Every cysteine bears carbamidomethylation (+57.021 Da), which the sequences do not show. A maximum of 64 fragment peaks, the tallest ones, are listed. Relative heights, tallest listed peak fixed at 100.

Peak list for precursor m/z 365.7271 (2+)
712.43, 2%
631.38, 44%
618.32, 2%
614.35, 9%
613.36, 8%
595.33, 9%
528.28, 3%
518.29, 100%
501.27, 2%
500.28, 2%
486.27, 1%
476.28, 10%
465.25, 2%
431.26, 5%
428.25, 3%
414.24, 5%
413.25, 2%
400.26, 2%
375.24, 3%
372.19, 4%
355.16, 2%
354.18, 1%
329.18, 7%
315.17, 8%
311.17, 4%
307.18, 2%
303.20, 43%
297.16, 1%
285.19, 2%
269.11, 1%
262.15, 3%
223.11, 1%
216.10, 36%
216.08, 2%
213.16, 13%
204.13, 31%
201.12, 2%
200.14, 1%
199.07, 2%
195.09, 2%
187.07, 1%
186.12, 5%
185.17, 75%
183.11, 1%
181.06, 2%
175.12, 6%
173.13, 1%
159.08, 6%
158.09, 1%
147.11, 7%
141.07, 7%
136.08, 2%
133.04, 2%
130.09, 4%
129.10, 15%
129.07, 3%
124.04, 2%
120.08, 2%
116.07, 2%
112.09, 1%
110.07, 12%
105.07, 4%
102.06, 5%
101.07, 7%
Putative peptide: VLSQVGK (0.99)
PTMs: none; Elemental formula: C32H59N9O10; Monoisotopic mass: 729.4385 Da; Share of listed intensity explained: 81%; Order not shown by the fragments: none
Peak assignments:
712.43, 2% none
631.38, 44% y6
618.32, 2% none
614.35, 9% y6-NH3
613.36, 8% y6-H2O
595.33, 9% none
528.28, 3% none
518.29, 100% y5
501.27, 2% y5-NH3
500.28, 2% y5-H2O
486.27, 1% none
476.28, 10% none
465.25, 2% none
431.26, 5% y4
428.25, 3% b4
414.24, 5% y4-NH3
413.25, 2% y4-H2O
400.26, 2% a4
375.24, 3% none
372.19, 4% SQVG internal
355.16, 2% none
354.18, 1% none
329.18, 7% LSQ internal
315.17, 8% SQV internal
311.17, 4% LSQ-H2O internal
307.18, 2% none
303.20, 43% y3
297.16, 1% SQV-H2O internal
285.19, 2% y3-H2O
269.11, 1% none
262.15, 3% none
223.11, 1% none
216.10, 36% SQ internal
216.08, 2% none
213.16, 13% b2
204.13, 31% y2
201.12, 2% LS internal
200.14, 1% none
199.07, 2% none
195.09, 2% none
187.07, 1% none
186.12, 5% y2-H2O
185.17, 75% a2
183.11, 1% LS-H2O internal
181.06, 2% none
175.12, 6% none
173.13, 1% LS-CO internal
159.08, 6% none
158.09, 1% none
147.11, 7% y1
141.07, 7% none
136.08, 2% none
133.04, 2% none
130.09, 4% y1-NH3
129.10, 15% y1-H2O
129.07, 3% none
124.04, 2% none
120.08, 2% none
116.07, 2% none
112.09, 1% none
110.07, 12% none
105.07, 4% none
102.06, 5% none
101.07, 7% immonium Q

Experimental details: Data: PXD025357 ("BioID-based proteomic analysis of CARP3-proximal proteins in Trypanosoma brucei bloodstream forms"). In terms of species, the sample is from Trypanosoma brucei. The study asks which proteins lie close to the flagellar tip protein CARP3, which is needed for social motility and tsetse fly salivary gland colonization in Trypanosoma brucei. Experimental condition: material: cells; time: bloodstream form. enzyme=trypsin. The instrument was Q Exactive. The software merged each recognised isotope cluster into one peak at charge 1.